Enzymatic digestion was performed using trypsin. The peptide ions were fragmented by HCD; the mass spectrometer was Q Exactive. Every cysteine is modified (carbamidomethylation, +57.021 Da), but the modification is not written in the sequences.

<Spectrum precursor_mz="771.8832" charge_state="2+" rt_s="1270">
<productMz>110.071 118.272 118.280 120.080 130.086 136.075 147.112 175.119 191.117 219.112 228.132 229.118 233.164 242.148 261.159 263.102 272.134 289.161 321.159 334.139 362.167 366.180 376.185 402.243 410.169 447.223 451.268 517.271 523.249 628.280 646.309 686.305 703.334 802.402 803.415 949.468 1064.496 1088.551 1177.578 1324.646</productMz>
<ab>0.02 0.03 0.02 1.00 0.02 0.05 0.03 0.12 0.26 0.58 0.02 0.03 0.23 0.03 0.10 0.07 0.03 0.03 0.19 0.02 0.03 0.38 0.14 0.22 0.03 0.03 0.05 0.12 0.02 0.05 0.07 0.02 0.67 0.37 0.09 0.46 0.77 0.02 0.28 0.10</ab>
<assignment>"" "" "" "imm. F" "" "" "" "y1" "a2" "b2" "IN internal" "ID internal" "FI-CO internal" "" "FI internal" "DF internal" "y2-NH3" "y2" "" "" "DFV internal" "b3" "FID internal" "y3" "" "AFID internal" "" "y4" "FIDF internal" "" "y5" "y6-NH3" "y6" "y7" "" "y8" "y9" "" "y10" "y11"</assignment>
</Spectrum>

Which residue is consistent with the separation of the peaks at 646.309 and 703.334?
With a residue mass of 57.021, glycine (G) matches the gap of 57.025.

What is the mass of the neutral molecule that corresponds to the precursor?
Multiplying (m/z − 1.00728) by 2 gives a neutral mass of 1541.752 Da.

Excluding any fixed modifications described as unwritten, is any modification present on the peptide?
No, nothing to report.

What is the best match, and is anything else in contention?
  FAFIDFVGEDINR (prob. 0.99)

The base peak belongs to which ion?
m/z 120.080 = imm. F; the immonium ion of phenylalanine.